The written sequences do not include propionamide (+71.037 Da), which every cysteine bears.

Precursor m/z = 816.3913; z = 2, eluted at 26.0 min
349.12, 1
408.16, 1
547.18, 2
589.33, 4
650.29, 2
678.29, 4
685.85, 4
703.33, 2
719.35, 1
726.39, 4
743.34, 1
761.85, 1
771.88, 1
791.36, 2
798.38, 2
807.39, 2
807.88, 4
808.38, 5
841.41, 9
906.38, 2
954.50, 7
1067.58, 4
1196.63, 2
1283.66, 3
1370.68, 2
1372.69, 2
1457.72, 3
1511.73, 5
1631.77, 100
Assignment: CSSSELIDHQSNLK - 0.99
Modified residues: only the fixed ones; Calculated mass: 1630.7621 Da; Intensity explained: 91%; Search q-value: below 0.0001; Protein's organism: Homo sapiens; Observed mass: 1630.768 Da; Stretches of unproven order: Q10-L13
Identified fragments: 589.33 -> y5 | 726.39 -> y6 | 841.41 -> y7 | 954.50 -> y8 | 1067.58 -> y9 | 1196.63 -> y10 | 1283.66 -> y11 | 1370.68 -> y12 | 685.85 -> y12^2+ | 1457.72 -> y13 | 349.12 -> b3 | 678.29 -> b6 | 791.36 -> b7 | 906.38 -> b8 | 743.34 -> b13^2+ | 547.18 -> b5-18 | 807.39 -> parent-18^2+ | 807.88 -> parent-17^2+ | 1631.77 -> parent | 808.38 -> parent-17^2+ iso1

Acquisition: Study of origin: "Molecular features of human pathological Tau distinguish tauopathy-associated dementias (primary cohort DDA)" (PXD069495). This one is from Homo sapiens. Digest: trypsin. Measurements were performed with timsTOF Pro as the instrument.